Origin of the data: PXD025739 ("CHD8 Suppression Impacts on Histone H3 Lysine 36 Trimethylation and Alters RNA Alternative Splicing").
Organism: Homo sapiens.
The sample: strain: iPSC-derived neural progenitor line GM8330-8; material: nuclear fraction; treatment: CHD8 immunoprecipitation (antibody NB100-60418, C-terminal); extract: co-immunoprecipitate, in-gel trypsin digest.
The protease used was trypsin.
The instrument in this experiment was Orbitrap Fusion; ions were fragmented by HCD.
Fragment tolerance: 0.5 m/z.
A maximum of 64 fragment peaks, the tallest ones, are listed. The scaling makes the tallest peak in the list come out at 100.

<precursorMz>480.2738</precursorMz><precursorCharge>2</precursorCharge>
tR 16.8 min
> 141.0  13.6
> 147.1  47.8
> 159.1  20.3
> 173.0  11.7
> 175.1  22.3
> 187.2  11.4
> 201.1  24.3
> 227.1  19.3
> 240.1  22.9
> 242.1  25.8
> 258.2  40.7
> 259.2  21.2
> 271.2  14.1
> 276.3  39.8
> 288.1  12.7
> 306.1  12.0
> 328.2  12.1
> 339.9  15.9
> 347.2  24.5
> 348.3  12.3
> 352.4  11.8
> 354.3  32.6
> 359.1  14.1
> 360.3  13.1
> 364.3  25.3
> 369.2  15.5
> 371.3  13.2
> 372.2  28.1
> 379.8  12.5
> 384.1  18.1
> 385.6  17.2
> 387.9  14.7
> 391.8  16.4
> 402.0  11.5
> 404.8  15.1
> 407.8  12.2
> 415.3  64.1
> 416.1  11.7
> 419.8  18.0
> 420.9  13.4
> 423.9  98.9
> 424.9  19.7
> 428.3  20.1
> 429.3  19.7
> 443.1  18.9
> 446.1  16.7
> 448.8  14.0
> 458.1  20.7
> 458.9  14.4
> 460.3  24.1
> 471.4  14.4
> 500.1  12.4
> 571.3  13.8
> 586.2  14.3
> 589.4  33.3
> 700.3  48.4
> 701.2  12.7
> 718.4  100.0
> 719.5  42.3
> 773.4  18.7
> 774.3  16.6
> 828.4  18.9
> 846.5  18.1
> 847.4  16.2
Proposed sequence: LKEELAQ[Deamidated]K - confident
Molecular formula: C42H74N10O15 | Calculated mass: 958.5335 Da | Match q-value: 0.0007 | Protein: Coronin-2B (CORO2B, Q9UQ03) | Position in protein: 452-459 | Stretches of unproven order: none
Ions assigned: 147.1 is y1 +K; 276.3 is y2 +Q[Deamidated]; 347.2 is y3 +A; 460.3 is y4 +L; 589.4 is y5 +E; 718.4 is y6 +E; 846.5 is y7 +K; 423.9 is y7^2; 242.1 is b2 +LK; 371.3 is b3 +E; 258.2 is y2-H2O; 571.3 is y5-H2O; 354.3 is b3-NH3; 471.4 is p-H2O^2; 719.5 is y6 iso1